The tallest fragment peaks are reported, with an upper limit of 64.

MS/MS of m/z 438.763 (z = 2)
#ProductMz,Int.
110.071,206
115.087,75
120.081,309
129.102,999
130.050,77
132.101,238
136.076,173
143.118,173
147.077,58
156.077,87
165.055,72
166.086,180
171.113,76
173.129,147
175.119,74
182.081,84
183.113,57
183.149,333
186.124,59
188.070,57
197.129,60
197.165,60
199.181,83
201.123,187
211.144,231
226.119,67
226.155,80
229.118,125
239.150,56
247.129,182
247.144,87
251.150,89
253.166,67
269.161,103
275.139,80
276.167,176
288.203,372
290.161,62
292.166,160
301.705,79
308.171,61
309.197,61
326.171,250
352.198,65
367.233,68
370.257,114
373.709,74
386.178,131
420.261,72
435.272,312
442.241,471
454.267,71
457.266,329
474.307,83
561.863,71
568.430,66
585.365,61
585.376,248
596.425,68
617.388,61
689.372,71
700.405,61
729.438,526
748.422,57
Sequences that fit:
#1 KYKPIDL [99%]
Elemental formula: C42H69N9O11 | Share of listed intensity explained: 16% | Bond coverage: 5 of 6 | Taxon: Caenorhabditis elegans | Neutral mass: 875.511 Da | Cleavage: one end was not made by the enzyme
Ions assigned:
mz,ion
132.101,y1
136.076,imm Y
229.118,y2-H2O
247.129,y2
275.139,b2-NH3
292.166,b2
420.261,b3
457.266,y4
585.365,y5
748.422,y6

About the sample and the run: Species of origin: Caenorhabditis elegans. Recorded for this sample: strain: syp-4::ha(ie29); gfp::cosa-1(meIs8); genotype: HA-tagged SYP-4, GFP-tagged COSA-1; material: meiotic nuclei from germline; time: young adult (48 hours after L1); medium: peptone-enriched nematode growth medium with E. coli OP50; treatment: bait: anti-HA antibody (SYP-4::HA); extract: anti-HA immunoprecipitation, in-gel digestion. The peptides result from digestion with chymotrypsin.